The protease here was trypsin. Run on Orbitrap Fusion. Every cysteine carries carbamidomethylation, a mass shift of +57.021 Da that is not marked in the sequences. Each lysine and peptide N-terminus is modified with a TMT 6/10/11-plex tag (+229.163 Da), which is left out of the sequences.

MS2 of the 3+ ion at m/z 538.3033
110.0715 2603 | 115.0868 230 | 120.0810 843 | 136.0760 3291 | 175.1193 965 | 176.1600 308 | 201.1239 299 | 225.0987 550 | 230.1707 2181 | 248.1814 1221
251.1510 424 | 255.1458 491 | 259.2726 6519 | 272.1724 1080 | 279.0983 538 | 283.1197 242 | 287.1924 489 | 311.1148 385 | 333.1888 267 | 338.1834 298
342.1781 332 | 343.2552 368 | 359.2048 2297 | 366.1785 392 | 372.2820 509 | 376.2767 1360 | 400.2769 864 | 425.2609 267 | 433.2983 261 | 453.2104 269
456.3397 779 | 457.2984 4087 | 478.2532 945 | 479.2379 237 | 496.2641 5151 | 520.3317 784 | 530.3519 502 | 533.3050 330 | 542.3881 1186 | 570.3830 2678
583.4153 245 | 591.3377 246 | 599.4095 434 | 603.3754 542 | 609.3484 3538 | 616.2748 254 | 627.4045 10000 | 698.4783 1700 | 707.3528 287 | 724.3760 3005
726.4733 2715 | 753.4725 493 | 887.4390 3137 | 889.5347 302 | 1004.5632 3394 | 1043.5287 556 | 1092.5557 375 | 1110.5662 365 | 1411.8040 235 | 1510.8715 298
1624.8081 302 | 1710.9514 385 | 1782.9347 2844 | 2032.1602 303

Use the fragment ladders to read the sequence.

The neutral mass is 1611.888 Da for the 3+ precursor at m/z 538.3033.

y ladder, read from the C-terminal end, beginning with water plus a proton (19.018):
y1 175.1193: +156.1015 = R
y2 272.1724: +97.0531 = P
y3 359.2048: +87.0324 = S
y4 496.2641: +137.0593 = H
y5 609.3484: +113.0843 = L/I
y6 724.3760: +115.0276 = D
y7 887.4390: +163.0630 = Y
y 1043.5287: +156.0897 = a mass that would fit R, or G + V
Taking the last y ion from MH+ leaves 569.37 = a gap of unknown composition

b ladder (N-terminus first), start = proton (1.007):
b1 287.1924: +286.1851 = G with the terminal +229.16
b2 400.2769: +113.0845 = L/I
b3 457.2984: +57.0215 = G
b4 570.3830: +113.0846 = L/I
b5 627.4045: +57.0215 = G
b6 726.4733: +99.0688 = V
b7 889.5347: +163.0614 = Y
b8 1004.5632: +115.0285 = D

Answer: the peptide is GLGLGVYDIHSPR, with calculated mass 1611.894 Da. Caveat: nothing in these steps tells L from I.

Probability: 0.99
Ion assignments:
627.40 → b5
496.26 → y4
457.30 → b3
609.35 → y5
1004.56 → b8
136.08 → imm Y
887.44 → y7
724.38 → y6
726.47 → b6
570.38 → b4
110.07 → imm H
359.20 → y3
230.17 → intact tag
698.48 → a6
542.39 → a4
272.17 → y2
175.12 → y1
478.25 → y4-H2O
400.28 → b2
1043.53 → y9
225.10 → int(HS)
279.10 → int(YD)
372.28 → a2
255.15 → y2-NH3
287.19 → b1
599.41 → a5
251.15 → int(IH)
366.18 → int(DIH)
342.18 → y3-NH3
889.53 → b7
338.18 → int(IHS)
707.35 → y6-NH3
453.21 → int(DIHS)
591.34 → y5-H2O
479.24 → y4-NH3